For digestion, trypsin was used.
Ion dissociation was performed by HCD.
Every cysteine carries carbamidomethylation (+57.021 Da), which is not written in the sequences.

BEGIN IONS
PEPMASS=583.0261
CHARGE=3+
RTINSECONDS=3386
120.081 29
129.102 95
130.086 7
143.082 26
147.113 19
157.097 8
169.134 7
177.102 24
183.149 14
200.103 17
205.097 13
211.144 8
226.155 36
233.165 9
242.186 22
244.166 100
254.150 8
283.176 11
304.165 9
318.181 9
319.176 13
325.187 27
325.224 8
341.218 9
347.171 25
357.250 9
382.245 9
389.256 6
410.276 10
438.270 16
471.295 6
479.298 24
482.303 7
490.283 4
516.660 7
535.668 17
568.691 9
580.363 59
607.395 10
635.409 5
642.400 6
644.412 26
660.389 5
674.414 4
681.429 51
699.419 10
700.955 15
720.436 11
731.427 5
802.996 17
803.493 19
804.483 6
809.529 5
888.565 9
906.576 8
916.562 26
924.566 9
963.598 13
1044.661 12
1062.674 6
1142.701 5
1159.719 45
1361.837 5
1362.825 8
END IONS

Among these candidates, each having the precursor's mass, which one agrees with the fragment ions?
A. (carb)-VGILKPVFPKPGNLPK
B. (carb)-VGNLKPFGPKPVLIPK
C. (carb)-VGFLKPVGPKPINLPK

The answer is (carb)-VGFLKPVGPKPINLPK, option C. Counting the matched b and y ions gives 7 for A, 6 for B and 19 for C.

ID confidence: 0.99
Interpreted peaks: 120.081 (imm. F), 129.102 (y1-H2O), 130.086 (y1-NH3), 143.082 (b1), 147.113 (y1), 157.097 (internal VG), 177.102 (internal GF-CO), 183.149 (internal PI-CO), 200.103 (b2), 205.097 (internal GF), 211.144 (internal PI), 226.155 (y2-H2O), 242.186 (internal LK), 244.166 (y2), 254.150 (internal PVG), 283.176 (internal GPK), 318.181 (internal GFL), 319.176 (a3), 325.187 (internal PIN), 325.224 (internal KPV), 341.218 (y6^2), 347.171 (b3), 357.250 (y3), 382.245 (internal KPVG), 389.256 (internal FLK), 438.270 (internal PINL), 471.295 (y4), 479.298 (internal PVGPK), 482.303 (y9^2), 516.660 (y14^3), 535.668 (y15^3), 580.363 (y11^2), 644.412 (y12^2), 681.429 (y6), 700.955 (y13^2), 802.996 (y15^2), 803.493 (y15^2 iso1), 809.529 (y7), 906.576 (y8), 963.598 (y9), 1062.674 (y10), 1142.701 (y11-NH3), 1159.719 (y11)